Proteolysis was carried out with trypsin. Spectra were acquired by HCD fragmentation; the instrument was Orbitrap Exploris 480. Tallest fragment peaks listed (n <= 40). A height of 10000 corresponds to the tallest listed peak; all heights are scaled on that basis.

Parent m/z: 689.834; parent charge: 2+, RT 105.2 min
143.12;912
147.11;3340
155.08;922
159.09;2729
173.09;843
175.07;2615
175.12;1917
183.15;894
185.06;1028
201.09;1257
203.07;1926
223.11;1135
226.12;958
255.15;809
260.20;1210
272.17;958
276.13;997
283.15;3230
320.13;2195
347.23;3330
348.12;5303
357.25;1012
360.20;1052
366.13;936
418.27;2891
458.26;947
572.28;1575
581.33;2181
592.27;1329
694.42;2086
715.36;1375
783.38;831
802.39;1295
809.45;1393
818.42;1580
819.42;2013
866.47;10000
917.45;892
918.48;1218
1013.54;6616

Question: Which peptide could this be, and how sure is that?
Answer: {"DSYFGDLYASIK": "99%"}

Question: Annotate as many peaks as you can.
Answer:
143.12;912 ?
147.11;3340 y1
155.08;922 ?
159.09;2729 ?
173.09;843 ?
175.07;2615 a2
175.12;1917 ?
183.15;894 ?
185.06;1028 b2-18
201.09;1257 ?
203.07;1926 b2
223.11;1135 ?
226.12;958 ?
255.15;809 ?
260.20;1210 y2
272.17;958 ?
276.13;997 ?
283.15;3230 ?
320.13;2195 internal-FGD
347.23;3330 y3
348.12;5303 b3-18
357.25;1012 ?
360.20;1052 ?
366.13;936 b3
418.27;2891 y4
458.26;947 ?
572.28;1575 ?
581.33;2181 y5
592.27;1329 ?
694.42;2086 y6
715.36;1375 ?
783.38;831 ?
802.39;1295 ?
809.45;1393 y7
818.42;1580 ?
819.42;2013 ?
866.47;10000 y8
917.45;892 ?
918.48;1218 ?
1013.54;6616 y9